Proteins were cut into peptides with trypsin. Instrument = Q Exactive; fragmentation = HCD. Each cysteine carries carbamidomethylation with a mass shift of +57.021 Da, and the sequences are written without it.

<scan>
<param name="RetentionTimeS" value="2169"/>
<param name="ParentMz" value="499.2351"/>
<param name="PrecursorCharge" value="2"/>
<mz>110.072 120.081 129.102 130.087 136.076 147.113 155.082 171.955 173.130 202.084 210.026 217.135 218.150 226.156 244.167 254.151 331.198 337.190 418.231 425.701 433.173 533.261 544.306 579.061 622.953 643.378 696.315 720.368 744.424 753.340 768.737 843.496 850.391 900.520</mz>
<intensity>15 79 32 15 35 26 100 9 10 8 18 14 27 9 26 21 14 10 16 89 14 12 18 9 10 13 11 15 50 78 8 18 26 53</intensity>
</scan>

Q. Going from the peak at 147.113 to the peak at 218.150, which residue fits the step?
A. Measured gap 71.037 versus residue mass 71.037: a match to alanine (A).

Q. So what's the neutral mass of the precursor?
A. With 1.00728 as the proton mass, (m/z − 1.00728) × 2 = 996.456 Da.

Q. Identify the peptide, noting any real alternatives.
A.
  FPGYDAEAK: 0.99

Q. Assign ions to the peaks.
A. 147.113 y1 +K | 218.150 y2 +A | 418.231 y4 +AE | 533.261 y5 +D | 696.315 y6 +Y | 753.340 y7 +G | 850.391 y8 +P | 425.701 y8(2+) | 129.102 y1-18 | 130.087 y1-17 | 217.135 a2 | 155.082 int PG | 433.173 int PGYD | 120.081 F immonium | 136.076 Y immonium

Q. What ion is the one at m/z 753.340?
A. For m/z 753.340, the assignment is y7: the last 7 residues (GYDAEAK), charge 1+.

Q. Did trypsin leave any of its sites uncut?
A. No.

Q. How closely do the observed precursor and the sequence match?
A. Since the calculated m/z is 499.2349, the error works out to +0.4 ppm.